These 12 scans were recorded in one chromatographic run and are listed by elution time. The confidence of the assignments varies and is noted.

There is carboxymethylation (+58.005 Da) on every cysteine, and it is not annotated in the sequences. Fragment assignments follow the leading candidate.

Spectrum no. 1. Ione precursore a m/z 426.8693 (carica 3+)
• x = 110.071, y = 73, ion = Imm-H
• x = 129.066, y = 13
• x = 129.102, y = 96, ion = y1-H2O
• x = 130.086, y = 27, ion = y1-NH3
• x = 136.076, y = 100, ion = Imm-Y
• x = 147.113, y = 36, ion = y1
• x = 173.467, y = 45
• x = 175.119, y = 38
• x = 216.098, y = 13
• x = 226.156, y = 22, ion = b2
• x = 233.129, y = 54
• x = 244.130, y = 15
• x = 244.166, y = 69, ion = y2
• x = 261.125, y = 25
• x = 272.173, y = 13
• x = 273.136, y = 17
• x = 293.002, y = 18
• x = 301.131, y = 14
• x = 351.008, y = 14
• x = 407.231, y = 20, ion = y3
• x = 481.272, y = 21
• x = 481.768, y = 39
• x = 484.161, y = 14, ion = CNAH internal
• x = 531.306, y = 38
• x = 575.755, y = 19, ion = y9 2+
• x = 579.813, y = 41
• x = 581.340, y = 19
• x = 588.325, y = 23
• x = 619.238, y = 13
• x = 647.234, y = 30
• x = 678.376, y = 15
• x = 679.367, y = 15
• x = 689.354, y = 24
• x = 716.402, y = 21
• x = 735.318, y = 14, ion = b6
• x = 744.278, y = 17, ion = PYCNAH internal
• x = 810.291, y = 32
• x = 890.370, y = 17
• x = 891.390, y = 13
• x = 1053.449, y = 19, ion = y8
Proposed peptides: {"KPYCNAHYPK": "99%"}
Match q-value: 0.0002 | Stretches of unproven order: Y3-A6

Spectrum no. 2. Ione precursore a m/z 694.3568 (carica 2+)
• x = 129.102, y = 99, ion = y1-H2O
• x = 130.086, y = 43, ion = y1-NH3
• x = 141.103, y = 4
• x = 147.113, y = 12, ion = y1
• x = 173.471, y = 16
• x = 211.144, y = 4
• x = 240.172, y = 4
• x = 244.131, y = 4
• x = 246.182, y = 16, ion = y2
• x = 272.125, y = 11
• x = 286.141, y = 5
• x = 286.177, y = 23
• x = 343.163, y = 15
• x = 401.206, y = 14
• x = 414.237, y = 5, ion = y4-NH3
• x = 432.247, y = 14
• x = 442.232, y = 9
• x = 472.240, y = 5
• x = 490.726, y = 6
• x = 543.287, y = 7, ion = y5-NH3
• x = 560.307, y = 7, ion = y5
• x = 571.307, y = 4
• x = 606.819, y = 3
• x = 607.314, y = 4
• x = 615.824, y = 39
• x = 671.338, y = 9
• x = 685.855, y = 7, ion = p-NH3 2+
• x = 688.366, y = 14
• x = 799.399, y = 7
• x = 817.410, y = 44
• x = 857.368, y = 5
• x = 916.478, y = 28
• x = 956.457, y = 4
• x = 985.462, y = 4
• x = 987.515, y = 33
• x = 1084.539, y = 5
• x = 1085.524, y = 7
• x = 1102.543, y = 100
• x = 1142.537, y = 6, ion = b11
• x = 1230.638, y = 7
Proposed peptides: {"QPDSLSSIENAVK": "90%"}
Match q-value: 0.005 | Stretches of unproven order: Q1-I8, E9-A11

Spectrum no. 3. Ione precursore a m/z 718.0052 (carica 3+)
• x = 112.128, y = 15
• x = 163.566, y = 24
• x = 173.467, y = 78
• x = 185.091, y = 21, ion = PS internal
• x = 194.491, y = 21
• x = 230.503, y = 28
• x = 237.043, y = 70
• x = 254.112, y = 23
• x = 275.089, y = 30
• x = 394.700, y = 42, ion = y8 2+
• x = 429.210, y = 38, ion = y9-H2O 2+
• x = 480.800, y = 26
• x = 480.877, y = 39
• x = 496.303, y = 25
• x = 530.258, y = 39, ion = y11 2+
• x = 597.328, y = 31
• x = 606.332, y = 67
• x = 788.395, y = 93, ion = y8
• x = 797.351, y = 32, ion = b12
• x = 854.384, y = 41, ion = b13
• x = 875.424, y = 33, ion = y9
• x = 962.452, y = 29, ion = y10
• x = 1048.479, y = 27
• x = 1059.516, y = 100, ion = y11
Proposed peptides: {"AGGGGAGGPGASGPAAPSSPSSPSSAR": "60%", "anything else": "40%"}

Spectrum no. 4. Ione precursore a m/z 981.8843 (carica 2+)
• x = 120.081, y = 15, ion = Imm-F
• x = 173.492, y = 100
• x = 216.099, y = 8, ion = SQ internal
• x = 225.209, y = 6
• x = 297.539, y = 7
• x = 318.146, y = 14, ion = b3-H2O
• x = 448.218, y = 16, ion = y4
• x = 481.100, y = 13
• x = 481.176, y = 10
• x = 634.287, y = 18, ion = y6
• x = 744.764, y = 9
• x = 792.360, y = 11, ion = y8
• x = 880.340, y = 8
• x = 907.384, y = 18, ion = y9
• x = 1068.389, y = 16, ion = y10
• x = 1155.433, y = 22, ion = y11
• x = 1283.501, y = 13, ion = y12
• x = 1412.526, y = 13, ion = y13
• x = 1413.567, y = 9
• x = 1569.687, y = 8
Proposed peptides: {"TSFSQEQSCDSAGEGSER": "90%"}
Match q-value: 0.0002 | Stretches of unproven order: T1-Q5, S11-A12, G13-E14, G15-R18

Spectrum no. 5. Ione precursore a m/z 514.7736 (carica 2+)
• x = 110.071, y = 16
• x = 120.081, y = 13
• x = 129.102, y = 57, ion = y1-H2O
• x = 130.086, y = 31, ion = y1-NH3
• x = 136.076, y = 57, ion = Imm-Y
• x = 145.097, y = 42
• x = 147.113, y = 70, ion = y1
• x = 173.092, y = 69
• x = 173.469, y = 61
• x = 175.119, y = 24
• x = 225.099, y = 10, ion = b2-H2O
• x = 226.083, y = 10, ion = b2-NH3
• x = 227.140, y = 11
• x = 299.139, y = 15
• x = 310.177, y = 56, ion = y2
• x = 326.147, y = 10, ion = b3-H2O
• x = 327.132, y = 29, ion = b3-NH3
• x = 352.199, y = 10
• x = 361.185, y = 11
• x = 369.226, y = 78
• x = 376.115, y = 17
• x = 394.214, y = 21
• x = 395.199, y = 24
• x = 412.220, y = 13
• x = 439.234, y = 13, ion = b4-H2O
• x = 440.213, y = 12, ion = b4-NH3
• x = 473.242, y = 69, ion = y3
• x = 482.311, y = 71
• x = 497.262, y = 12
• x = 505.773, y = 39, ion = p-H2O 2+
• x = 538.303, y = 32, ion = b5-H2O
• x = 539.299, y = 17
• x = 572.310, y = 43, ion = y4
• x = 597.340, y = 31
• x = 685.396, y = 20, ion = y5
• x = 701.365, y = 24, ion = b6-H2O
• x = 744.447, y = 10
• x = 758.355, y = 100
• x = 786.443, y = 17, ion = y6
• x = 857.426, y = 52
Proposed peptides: {"QNTLVYYK": "99%"}
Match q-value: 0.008 | Stretches of unproven order: Q1-N2
Looks chimeric with: TAVCDIPPR (2+, m/z 515.25): b2 173.092, y1 175.119, y3 369.226, y4 482.311, y5 597.340, y6 758.355, y7 857.426

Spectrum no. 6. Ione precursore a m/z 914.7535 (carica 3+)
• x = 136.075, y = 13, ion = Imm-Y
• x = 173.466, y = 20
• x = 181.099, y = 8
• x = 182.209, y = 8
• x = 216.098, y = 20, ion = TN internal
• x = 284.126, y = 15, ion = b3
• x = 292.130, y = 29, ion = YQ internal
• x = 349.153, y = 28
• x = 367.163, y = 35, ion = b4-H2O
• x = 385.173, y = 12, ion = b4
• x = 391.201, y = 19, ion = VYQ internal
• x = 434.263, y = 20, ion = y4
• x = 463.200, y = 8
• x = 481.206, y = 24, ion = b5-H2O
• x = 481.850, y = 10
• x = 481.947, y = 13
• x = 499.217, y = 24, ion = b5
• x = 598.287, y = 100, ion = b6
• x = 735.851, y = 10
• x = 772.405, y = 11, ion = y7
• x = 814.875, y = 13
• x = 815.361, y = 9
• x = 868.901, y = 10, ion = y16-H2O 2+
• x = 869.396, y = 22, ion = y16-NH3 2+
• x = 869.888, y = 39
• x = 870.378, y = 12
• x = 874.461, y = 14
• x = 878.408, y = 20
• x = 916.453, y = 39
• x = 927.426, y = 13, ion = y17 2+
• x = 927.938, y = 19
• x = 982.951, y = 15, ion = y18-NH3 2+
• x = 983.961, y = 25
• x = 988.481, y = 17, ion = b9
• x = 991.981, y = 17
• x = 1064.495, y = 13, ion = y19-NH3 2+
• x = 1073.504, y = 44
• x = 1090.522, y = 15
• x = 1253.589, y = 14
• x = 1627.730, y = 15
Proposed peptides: {"[Gln->pyro-Glu]-QATTNVYQVQTGSEYTDTSNHSSLK": "90%"}
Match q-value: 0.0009 | Stretches of unproven order: Q1-T3, Y7-Q8, Q10-T18, S19-H21, S22-K25

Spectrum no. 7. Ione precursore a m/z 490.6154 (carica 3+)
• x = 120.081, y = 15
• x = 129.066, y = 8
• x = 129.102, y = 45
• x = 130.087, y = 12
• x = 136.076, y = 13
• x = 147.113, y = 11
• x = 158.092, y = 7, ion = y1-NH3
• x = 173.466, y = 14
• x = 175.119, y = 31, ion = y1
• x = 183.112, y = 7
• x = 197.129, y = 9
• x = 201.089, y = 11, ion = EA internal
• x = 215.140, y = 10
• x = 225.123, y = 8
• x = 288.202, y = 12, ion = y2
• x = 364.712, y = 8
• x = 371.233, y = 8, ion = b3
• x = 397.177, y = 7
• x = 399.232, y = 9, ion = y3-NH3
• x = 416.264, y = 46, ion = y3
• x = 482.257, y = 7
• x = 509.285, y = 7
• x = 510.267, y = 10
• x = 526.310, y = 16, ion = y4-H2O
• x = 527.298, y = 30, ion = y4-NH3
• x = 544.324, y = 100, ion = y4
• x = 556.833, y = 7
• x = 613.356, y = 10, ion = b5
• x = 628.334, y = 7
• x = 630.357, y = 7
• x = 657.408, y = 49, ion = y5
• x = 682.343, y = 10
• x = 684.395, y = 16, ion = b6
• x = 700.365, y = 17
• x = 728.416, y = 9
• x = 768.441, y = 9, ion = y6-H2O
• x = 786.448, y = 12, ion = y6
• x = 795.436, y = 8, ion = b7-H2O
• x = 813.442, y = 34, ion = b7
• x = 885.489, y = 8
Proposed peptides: {"IKELEAEIQQLR": "98%"}
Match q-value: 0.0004 | Stretches of unproven order: I1-E3, L4-E5

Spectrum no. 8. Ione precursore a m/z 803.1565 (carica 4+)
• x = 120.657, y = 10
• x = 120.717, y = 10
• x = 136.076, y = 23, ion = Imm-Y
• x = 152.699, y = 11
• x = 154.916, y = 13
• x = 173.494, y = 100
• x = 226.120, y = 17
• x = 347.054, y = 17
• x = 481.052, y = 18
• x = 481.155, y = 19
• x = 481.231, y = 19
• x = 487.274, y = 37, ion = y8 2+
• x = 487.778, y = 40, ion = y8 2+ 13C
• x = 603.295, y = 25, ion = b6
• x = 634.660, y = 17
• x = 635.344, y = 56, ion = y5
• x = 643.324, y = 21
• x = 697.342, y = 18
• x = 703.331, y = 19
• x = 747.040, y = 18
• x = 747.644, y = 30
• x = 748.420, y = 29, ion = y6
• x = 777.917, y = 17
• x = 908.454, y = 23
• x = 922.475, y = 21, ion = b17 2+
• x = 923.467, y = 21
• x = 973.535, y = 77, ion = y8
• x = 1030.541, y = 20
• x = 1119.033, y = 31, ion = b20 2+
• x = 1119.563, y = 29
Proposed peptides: {"[Gln->pyro-Glu]-QPAVSHPGHRPDKEPNLTYEPQLPYVEK": "60%", "anything else": "40%"}

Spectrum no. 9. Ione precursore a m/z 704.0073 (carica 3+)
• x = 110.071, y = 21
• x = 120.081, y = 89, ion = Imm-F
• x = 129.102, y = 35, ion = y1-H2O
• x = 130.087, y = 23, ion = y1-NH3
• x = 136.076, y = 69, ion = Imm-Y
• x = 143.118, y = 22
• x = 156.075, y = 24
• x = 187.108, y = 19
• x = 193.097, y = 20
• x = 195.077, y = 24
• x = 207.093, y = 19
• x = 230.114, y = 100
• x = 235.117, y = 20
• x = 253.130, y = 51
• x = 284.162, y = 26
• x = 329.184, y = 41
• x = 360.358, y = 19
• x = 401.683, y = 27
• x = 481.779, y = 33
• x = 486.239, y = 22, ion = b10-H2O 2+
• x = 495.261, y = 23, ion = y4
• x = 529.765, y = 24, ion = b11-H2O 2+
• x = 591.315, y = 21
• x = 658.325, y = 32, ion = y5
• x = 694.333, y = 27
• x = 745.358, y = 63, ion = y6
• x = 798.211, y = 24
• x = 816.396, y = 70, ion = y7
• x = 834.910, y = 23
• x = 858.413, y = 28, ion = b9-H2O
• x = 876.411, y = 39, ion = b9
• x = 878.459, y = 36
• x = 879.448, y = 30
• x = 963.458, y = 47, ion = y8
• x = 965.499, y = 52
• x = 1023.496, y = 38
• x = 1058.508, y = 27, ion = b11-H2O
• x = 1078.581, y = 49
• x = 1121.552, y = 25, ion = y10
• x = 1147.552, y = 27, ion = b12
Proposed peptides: {"KGEQTSSGTLSAFASYFNSK": "90%"}
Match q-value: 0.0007 | Stretches of unproven order: K1-T9, S11-A12, F17-K20

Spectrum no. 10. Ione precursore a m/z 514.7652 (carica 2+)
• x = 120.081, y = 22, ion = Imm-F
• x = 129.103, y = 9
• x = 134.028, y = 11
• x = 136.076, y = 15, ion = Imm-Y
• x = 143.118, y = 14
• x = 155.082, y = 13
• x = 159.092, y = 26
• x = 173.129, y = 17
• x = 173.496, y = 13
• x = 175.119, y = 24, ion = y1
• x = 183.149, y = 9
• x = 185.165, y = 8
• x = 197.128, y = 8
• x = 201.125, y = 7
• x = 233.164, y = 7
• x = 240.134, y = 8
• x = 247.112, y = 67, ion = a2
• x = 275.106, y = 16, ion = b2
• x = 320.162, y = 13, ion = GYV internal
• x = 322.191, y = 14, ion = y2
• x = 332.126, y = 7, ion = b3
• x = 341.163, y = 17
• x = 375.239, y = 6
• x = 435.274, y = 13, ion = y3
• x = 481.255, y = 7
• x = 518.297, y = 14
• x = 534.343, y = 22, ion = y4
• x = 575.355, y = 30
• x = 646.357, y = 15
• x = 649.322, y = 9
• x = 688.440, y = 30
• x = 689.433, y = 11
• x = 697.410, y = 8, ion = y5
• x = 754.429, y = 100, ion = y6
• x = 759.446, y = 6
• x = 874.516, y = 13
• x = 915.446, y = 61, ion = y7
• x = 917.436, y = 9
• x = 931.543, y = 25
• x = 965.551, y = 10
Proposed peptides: {"LCGYVIFR": "99%"}
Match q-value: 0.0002 | Stretches of unproven order: none

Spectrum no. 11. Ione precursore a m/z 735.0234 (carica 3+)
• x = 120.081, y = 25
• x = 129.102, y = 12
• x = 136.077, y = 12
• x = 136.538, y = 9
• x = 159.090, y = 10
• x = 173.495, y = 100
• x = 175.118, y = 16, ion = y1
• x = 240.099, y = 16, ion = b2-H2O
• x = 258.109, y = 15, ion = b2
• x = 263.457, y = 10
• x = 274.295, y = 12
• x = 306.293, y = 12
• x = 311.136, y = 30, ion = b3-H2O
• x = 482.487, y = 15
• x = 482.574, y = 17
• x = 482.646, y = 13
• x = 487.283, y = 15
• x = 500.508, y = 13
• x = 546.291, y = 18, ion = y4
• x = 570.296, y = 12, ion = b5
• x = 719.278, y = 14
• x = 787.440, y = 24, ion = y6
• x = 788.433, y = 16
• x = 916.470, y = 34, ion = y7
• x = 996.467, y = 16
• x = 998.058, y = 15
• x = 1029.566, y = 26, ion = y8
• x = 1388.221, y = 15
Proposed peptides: {"EQALQEAM[Oxidation]EQLEQLELER": "90%"}
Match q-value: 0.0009 | Stretches of unproven order: E1-Q2, A3-Q5, E6-Q10, Q13-L14, E15-E17

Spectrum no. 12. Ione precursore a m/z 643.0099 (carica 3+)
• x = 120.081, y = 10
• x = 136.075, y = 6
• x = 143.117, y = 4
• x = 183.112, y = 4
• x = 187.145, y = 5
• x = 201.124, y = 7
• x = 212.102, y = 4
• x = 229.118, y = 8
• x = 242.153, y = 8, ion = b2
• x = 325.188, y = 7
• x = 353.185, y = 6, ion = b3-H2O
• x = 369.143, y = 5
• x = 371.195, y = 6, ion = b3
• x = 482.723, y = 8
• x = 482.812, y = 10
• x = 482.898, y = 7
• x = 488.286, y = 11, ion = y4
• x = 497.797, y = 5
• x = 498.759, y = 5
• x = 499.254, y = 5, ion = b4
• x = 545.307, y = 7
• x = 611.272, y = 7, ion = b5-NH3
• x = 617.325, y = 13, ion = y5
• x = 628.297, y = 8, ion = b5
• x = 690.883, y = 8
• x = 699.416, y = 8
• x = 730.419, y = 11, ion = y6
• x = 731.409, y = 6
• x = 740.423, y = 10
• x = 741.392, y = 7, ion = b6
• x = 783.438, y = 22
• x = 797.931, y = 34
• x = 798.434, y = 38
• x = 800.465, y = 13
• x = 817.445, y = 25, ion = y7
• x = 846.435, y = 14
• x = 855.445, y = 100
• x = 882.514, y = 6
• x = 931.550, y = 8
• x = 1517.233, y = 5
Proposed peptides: {"QLEQELQQLSLELEAR": "99%"}
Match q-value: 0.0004 | Stretches of unproven order: Q1-L2, Q7-L9, L13-R16

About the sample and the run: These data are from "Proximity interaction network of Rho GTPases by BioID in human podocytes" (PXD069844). Source species: Homo sapiens. Doxycycline-induced BirA-Rho GTPase, 50 uM biotin 16 h, RIPA lysis, streptavidin pulldown, gel stacking band, trypsin digestion, nanoLC 3 h gradient, Orbitrap Fusion HCD, Mascot search. Experimental condition: material: immortalized podocytes, streptavidin pulldown; treatment: BioID bait Rac1; genotype: nucleotide-free mutant. For digestion, trypsin was used. Instrument: Orbitrap Fusion.